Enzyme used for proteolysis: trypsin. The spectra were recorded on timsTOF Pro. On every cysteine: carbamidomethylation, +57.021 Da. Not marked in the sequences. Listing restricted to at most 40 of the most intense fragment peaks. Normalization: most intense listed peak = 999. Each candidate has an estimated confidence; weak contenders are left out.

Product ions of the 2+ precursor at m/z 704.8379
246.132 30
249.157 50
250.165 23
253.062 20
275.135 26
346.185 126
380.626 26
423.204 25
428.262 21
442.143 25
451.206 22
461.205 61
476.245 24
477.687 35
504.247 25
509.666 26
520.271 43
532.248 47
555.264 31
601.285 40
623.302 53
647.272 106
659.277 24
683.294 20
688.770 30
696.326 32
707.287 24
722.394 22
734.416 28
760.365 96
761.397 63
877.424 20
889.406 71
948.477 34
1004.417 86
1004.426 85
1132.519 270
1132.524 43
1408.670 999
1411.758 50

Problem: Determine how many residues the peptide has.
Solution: Residue count: 12.

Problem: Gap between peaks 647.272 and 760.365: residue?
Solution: Gap 113.093: leucine or isoleucine (L/I), residue mass 113.084.

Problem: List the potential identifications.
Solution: YLKDELDAN[Deamidated]GNR
Match probability: 0.99

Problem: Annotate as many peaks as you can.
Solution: prec at 1408.670 | y3 at 346.185 | y6 at 647.272 | y7 at 760.365 | y9 at 1004.426 | y8 at 889.406 | y4 at 461.205 | y11 2+ at 623.302 | a2 at 249.157 | y5 at 532.248 | b4 at 520.271 | y10 at 1132.524 | b8 at 948.477 | prec-NH3 2+ at 696.326 | b7 at 877.424

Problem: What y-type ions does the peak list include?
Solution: y3, y4, y5, y6, y7, y8, y9, y10 and y11.

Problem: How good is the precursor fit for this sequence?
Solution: Theoretical m/z = 704.8388, thus error = -1.3 ppm.